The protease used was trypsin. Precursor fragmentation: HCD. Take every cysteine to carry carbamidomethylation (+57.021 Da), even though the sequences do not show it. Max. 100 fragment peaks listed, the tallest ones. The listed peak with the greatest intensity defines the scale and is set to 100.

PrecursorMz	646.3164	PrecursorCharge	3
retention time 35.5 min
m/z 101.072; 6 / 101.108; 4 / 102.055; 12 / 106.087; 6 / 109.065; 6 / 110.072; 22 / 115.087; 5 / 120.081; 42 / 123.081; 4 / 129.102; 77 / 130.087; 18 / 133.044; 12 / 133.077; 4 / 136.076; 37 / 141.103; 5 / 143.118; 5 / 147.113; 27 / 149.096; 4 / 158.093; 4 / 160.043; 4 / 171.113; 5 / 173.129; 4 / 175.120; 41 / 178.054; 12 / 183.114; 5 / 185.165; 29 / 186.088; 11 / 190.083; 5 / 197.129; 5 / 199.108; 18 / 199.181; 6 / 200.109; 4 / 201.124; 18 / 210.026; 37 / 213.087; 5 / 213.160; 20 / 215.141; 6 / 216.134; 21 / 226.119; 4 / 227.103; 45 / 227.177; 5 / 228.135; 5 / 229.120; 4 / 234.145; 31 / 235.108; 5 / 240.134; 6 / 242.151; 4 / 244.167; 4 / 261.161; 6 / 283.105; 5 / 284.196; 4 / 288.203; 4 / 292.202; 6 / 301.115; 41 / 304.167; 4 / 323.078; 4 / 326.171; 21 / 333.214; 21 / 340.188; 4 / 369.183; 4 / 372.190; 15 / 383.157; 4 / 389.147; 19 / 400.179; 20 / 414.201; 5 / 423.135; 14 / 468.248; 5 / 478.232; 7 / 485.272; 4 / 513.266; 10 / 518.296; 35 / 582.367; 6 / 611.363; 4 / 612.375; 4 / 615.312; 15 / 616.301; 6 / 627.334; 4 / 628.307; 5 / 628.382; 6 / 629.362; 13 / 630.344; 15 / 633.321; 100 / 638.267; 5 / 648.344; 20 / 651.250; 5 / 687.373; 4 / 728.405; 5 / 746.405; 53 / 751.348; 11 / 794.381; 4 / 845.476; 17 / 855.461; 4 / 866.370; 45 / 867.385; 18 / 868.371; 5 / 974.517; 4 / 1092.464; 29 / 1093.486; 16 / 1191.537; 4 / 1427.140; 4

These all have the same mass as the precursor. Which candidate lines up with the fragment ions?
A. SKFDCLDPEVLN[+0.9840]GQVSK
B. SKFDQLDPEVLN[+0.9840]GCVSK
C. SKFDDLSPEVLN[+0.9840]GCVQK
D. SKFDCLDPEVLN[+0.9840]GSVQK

Option A: SKFDCLDPEVLN[+0.9840]GQVSK.

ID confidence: very strong, 99%
Ion assignments: Q immonium = 101.072, K immonium = 101.108, E immonium = 102.055, F immonium = 120.081, y_1-H2O = 129.102, y_1-NH3 = 130.087, C(cam) immonium = 133.044, y_1 = 147.113, b_2-NH3 = 199.108, b_2 = 216.134, y_2 = 234.145, internal-N[+0.9840]GQ = 301.115, internal-LDP = 326.171, y_3 = 333.214, internal-GQVS = 372.190, internal-DCL = 389.147, internal-LN[+0.9840]GQ = 414.201, internal-FDC = 423.135, b_4 = 478.232, y_5 = 518.296, y_6-H2O = 615.312, y_6-NH3 = 616.301, y_6 = 633.321, b_5 = 638.267, y_7 = 746.405, b_6 = 751.348, y_8 = 845.476, b_7 = 866.370, y_9 = 974.517, b_9 = 1092.464, b_10 = 1191.537